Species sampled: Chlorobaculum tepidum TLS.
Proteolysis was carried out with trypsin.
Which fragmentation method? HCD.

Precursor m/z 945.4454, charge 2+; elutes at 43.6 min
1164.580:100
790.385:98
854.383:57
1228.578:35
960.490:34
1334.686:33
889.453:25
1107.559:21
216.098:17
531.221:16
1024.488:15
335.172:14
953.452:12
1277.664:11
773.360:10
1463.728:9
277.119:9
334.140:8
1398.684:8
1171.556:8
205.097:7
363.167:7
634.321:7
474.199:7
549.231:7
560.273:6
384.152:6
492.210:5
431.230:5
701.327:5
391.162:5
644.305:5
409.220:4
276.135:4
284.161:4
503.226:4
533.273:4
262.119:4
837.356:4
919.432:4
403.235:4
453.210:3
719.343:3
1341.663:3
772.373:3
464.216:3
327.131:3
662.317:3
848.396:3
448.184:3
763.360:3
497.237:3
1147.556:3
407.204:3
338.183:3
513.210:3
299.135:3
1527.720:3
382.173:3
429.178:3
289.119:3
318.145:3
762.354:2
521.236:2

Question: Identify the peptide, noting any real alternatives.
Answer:
1) TGGFEGIGFAVPSNM[+15.9949]AYR, probability 99%

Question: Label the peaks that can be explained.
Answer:
216.098  b3
262.119  int GGF
276.135  int GFA
284.161  int VPS
299.135  int PSN
334.140  int GFE
335.172  a4
338.183  y2
363.167  b4
391.162  int GGFE
409.220  y3
464.216  a5
474.199  b5-H2O
492.210  b5
521.236  a6
531.221  b6-H2O
549.231  b6
634.321  a7
644.305  b7-H2O
662.317  b7
701.327  b8-H2O
719.343  b8
790.385  y7-CH4SO
837.356  y7-NH3
848.396  b9-H2O
854.383  y7
889.453  y8-CH4SO
919.432  b10-H2O
953.452  y8
960.490  y9-CH4SO
1024.488  y9
1107.559  y10-CH4SO
1164.580  y11-CH4SO
1171.556  y10
1228.578  y11
1277.664  y12-CH4SO
1334.686  y13-CH4SO
1341.663  y12
1398.684  y13
1463.728  y14-CH4SO
1527.720  y14

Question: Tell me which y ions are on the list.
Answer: y2, y3, y7, y8, y9, y10, y11, y12, y13 and y14.